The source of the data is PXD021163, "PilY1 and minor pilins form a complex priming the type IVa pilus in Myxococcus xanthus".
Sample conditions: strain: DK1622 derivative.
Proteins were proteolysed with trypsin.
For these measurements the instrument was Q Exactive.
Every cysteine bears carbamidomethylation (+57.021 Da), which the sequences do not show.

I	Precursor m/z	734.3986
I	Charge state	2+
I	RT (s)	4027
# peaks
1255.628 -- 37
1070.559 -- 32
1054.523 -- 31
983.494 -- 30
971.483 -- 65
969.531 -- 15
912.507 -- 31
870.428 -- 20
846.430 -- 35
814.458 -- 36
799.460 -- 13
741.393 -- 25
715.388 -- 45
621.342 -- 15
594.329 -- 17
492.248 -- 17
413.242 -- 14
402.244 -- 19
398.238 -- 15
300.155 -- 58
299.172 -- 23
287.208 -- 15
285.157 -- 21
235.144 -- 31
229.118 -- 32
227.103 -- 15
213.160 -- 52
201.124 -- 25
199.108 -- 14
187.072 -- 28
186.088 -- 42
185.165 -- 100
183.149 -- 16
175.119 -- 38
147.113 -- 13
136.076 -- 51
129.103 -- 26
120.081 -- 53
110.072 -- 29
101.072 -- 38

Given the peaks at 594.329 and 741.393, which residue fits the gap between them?
The gap amounts to 147.064; the matching residue is phenylalanine (F) at residue mass 147.068.

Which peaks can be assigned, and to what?
mz,ion
147.11,y1 +K
594.33,y5
741.39,y6 +F
870.43,y7 +E
971.48,y8 +T
1070.56,y9 +V
1255.63,y11 +GQ
213.16,b2 +VL
398.24,b4 +GQ
129.10,y1-H2O
185.17,a2
285.16,int(GQV)
299.17,int(LGQ)
101.07,imm. Q
120.08,imm. F
136.08,imm. Y

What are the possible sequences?
VLGQVTEFGNLYK
P(correct): 99%

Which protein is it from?
FHA domain protein (MXAN_4648, Q1D3F9), residues 437 to 449.